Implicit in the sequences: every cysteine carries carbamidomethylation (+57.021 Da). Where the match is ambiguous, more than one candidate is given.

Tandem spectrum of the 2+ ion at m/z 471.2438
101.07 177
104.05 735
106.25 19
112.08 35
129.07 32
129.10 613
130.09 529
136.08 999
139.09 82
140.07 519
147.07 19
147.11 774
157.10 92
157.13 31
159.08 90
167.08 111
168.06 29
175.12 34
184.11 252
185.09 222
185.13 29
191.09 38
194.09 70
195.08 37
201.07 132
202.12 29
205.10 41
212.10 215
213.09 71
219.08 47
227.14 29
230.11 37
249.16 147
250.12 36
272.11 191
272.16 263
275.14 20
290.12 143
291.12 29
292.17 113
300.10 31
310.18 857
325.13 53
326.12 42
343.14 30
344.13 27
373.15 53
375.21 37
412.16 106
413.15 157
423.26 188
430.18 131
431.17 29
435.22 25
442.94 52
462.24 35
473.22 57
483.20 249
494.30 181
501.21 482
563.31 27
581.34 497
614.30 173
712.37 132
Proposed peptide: QTMSALYK
Estimated confidence: 0.99
Competing matches: n/a
PTMs: none
Theoretical neutral mass: 940.4688 Da
Precursor error: +4.5 ppm
Cleavages seen: 6 of 7
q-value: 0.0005
Source protein: Phosphoenolpyruvate carboxykinase [GTP] (pckG, A0AA87NJW4)
Protein positions: 100-107
Neutral mass: 940.473 Da
Order taken from the database: Q1-T2
Fragment ions: 101.07 a1, 104.05 imm. M, 129.10 y1-H2O, 130.09 y1-NH3, 136.08 imm. Y, 147.11 y1, 157.13 AL-CO internal, 159.08 SA internal, 185.13 AL internal, 191.09 MS-CO internal, 201.07 MS-H2O internal, 202.12 a2, 212.10 b2-H2O, 213.09 b2-NH3, 219.08 MS internal, 230.11 b2, 272.11 MSA-H2O internal, 272.16 SAL internal, 290.12 MSA internal, 292.17 y2-H2O, 310.18 y2, 343.14 b3-H2O, 344.13 b3-NH3, 423.26 y3, 430.18 b4-H2O, 431.17 b4-NH3, 435.22 SALY internal, 462.24 parent-H2O++, 494.30 y4, 501.21 b5-H2O, 563.31 y5-H2O, 581.34 y5, 614.30 b6-H2O, 712.37 y6

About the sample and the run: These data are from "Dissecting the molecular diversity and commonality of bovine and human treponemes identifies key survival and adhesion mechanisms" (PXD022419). The sample: organism: Treponema sp. T19; material: cell pellet. Protease used: trypsin. The measurements were made on Q Exactive.